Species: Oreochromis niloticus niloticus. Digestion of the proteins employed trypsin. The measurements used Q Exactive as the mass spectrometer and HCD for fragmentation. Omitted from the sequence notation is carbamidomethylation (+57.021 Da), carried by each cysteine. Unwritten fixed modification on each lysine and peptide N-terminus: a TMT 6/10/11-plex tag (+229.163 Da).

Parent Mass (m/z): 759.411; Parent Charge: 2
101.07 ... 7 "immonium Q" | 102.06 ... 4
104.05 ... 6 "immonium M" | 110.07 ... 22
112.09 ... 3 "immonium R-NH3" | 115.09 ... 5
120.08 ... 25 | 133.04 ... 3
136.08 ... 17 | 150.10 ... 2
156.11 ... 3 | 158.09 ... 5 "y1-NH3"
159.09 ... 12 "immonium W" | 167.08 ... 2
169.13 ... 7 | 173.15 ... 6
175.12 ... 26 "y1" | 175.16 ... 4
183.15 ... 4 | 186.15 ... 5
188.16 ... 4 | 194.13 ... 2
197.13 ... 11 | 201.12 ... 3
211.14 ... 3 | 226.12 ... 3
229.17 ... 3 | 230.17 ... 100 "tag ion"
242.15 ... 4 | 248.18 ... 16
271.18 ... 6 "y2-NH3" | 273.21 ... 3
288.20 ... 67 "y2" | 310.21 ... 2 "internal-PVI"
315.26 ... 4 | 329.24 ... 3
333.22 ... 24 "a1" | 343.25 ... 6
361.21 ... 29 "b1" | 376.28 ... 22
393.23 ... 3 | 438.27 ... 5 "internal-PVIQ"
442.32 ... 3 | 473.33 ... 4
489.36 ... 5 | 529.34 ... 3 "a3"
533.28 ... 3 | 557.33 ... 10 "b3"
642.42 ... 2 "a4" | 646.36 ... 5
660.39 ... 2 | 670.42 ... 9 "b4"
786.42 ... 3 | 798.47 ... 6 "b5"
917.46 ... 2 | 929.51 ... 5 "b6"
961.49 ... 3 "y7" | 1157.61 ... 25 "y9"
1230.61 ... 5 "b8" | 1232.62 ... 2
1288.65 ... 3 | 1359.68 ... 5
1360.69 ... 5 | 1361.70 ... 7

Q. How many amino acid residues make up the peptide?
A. 10 residues long.

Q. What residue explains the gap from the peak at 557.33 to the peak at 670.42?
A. Here the gap is 113.09, a match for leucine or isoleucine (L/I) with its residue mass of 113.08.

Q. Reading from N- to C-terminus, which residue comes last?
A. Arginine, i.e. R.

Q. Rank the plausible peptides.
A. MPVIQMWDLR
Conf.: 99%
Lower-ranked matches: none

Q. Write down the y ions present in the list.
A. y1, y2, y7 and y9.

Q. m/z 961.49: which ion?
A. m/z 961.49 = y7; the last 7 residues (IQMWDLR), charge 1+.

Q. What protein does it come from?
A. Protein transport protein Sec31A (SEC31A, I3KE22), residues 238 to 247.